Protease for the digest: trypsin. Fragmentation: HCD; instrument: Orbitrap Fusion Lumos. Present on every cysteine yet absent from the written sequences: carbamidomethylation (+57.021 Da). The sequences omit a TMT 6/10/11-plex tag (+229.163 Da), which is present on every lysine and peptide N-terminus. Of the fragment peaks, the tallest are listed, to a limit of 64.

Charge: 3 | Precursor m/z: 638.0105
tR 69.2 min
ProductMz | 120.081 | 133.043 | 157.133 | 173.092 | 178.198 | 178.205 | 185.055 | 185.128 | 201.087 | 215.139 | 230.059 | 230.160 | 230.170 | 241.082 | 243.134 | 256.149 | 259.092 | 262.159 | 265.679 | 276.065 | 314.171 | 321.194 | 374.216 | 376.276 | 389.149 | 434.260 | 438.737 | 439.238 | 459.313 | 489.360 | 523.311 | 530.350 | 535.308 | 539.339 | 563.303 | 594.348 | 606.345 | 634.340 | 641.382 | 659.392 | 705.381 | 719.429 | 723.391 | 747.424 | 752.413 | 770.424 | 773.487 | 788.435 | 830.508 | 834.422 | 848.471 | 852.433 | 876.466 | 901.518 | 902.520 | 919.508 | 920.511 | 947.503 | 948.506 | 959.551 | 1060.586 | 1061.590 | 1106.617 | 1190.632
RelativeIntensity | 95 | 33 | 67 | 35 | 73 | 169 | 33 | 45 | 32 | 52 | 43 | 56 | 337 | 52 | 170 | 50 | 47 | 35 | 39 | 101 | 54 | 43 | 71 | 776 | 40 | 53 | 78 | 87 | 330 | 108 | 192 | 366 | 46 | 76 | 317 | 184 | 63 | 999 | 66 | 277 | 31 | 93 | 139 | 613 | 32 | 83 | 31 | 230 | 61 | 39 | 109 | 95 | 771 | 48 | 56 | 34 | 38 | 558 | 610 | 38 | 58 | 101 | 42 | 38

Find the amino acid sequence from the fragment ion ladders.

For precursor m/z 638.0105 and charge 3+: neutral mass 1911.010 Da.

y ions in order from the C-terminus, measured from water plus a proton (19.018):
y1 376.276: +357.258 = K(+229.16)
y2 523.311: +147.035 = M(+15.99)
y3 594.348: +71.037 = A
y4 723.391: +129.043 = E
y5 852.433: +129.042 = E
Last y ion to MH+: 1059.58 = a stretch that the mass alone does not identify

b series, N-terminal residue first, counted from a proton (1.007):
b2 434.260: +433.253 = possibly F + G, after taking off the terminal +229.16 (order not shown)
b3 563.303: +129.043 = E
b4 634.340: +71.037 = A
b5 747.424: +113.084 = L/I
b6 876.466: +129.042 = E
b7 947.503: +71.037 = A
b8 1060.586: +113.083 = L/I

The steps fix [433.253]EALEALEEAM(+15.99)K, where a mass stands for residues that they leave open. L is written for L/I.

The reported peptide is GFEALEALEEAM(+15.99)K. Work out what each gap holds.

433.253 = (+229.16)-GF (calculated 433.253)
Its calculated mass is 1911.007 Da, and the precursor gives 1911.010.

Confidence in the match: very strong, 99%
Peak identities:
b4 634.340
y1 376.276
b6 876.466
b5 747.424
b7 isotope 948.506
b7 947.503
y3-CH4SO 530.350
tag ion 230.170
y2-CH4SO 459.313
b3 563.303
y4-CH4SO 659.392
y5-CH4SO 788.435
y2 523.311
y3 594.348
int LE 243.134
y4 723.391
a6 848.471
y5 852.433
imm(F) 120.081
a5 719.429
int AL-CO 157.133
a4 606.345
b8 1060.586
y2-CH4SO 2+ 230.160
int EAL 314.171
b2 434.260
int LE-CO 215.139
int EE-H2O 241.082
y6-CH4SO 901.518
int EE 259.092
a3 535.308
int AL 185.128
y5-H2O 834.422
a7 isotope 920.511
int EA-CO 173.092
y2 2+ 262.159
a7 919.508
int EA 201.087
y4-H2O 705.381